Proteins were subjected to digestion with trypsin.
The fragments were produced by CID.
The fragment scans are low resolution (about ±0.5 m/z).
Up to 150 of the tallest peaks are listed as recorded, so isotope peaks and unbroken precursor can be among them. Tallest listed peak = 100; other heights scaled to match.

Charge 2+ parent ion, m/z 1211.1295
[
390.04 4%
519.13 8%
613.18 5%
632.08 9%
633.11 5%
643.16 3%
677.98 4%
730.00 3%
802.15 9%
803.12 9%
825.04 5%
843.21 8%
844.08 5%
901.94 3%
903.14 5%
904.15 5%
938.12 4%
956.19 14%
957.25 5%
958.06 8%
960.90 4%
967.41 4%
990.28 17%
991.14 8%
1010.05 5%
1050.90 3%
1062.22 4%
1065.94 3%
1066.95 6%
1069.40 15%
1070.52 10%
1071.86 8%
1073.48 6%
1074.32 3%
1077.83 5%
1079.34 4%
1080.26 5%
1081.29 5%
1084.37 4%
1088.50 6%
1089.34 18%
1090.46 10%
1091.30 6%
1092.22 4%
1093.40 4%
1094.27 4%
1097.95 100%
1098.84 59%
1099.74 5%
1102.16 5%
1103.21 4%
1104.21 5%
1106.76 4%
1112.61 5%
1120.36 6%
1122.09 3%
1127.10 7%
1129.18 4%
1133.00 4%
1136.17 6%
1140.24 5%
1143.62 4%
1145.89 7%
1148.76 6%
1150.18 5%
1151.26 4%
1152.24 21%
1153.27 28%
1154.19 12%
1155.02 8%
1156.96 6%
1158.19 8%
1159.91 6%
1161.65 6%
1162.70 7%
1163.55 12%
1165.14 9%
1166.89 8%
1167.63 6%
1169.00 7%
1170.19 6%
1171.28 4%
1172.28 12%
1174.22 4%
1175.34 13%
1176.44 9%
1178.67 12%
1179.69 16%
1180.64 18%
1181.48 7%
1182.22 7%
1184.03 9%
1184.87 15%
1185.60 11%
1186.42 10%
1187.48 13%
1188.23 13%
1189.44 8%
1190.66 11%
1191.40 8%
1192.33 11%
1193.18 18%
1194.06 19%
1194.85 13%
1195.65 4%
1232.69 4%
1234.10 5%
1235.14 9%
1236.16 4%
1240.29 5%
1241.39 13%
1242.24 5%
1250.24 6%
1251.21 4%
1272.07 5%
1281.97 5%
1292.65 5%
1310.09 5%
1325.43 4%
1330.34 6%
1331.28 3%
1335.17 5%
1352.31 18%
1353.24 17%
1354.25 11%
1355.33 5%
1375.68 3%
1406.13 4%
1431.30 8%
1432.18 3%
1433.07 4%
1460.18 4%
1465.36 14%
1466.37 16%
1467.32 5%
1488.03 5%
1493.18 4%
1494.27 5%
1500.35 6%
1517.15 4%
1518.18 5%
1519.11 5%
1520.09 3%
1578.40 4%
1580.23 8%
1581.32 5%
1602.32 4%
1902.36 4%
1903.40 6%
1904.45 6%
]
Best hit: IIPTDSSEILFNTSTGLIEGWK - high
Mods: none; Chemical formula: C110H173N25O36; Precursor mass error: -1.3 ppm; Explained intensity: 23%; Bonds covered: 11 of 21; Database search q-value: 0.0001
Fragment assignments:
- 390.04: y3
- 519.13: y4
- 632.08: y5
- 802.15: y7
- 843.21: b8
- 844.08: b8 isotope
- 903.14: y8
- 956.19: b9
- 957.25: b9 isotope
- 990.28: y9
- 991.14: y9 isotope
- 1069.40: b10
- 1070.52: b10 isotope
- 1097.95: y20^2
- 1330.34: b12
- 1331.28: b12 isotope
- 1352.31: y12
- 1353.24: y12 isotope
- 1431.30: b13
- 1432.18: b13 isotope
- 1465.36: y13